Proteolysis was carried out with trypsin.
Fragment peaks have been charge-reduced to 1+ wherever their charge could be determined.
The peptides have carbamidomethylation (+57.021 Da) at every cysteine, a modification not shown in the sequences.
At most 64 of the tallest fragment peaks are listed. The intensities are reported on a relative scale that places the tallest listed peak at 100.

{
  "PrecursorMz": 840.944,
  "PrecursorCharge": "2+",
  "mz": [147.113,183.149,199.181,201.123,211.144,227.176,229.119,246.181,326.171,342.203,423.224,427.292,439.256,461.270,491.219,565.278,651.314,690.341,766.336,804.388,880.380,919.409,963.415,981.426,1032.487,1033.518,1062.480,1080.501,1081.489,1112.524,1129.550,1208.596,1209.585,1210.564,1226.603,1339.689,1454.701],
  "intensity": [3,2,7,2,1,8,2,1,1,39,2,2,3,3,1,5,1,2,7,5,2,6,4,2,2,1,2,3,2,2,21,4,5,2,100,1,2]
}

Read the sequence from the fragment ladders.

The precursor's neutral mass is 1679.873 Da, given m/z 840.944 and charge 2+.

y fragments, read from the C-terminus, starting with one water and one proton (19.018):
y1 147.113: +128.095 = K
y2 246.181: +99.068 = V
y4 461.270: +215.089 = possibly N + T, or Q + S (order not shown)
y6 690.341: +229.071 = possibly D + N (order not shown)
y7 804.388: +114.047 = N
y8 919.409: +115.021 = D
y9 1032.487: +113.078 = L/I
y10 1129.550: +97.063 = P
y11 1226.603: +97.053 = P
y12 1339.689: +113.086 = L/I
y13 1454.701: +115.012 = D
Delta mass, final y ion to intact peptide (MH+): 226.18 = maybe L/I + L/I

b ions, from the N-terminus, starting at a proton (1.007):
b2 227.176: +226.169 = maybe L/I + L/I
b3 342.203: +115.027 = D

So far the sequence reads (226.169 Da)DLPPLDN(229.071 Da)(215.089 Da)VK, with masses in place of the unread parts. L is written for L/I.

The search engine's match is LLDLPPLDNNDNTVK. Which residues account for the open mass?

Gap 226.169 -> LL (226.168)
Gap 229.071 -> ND (229.070)
Gap 215.089 -> NT (215.091)
Its calculated mass is 1679.873 Da, and the precursor gives 1679.873.

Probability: 99%
Assigned peaks:
147.113	y1
183.149	internal LP-28
199.181	a2
201.123	internal TV
211.144	internal LP
227.176	b2
229.119	internal LD
246.181	y2
326.171	internal DLP
342.203	b3
423.224	internal DLPP
439.256	internal LDLP
461.270	y4
565.278	y10(2+)
651.314	internal PPLDNN
690.341	y6
804.388	y7
919.409	y8
1032.487	y9
1112.524	y10-17
1129.550	y10
1208.596	y11-18
1209.585	y11-17
1226.603	y11
1339.689	y12
1454.701	y13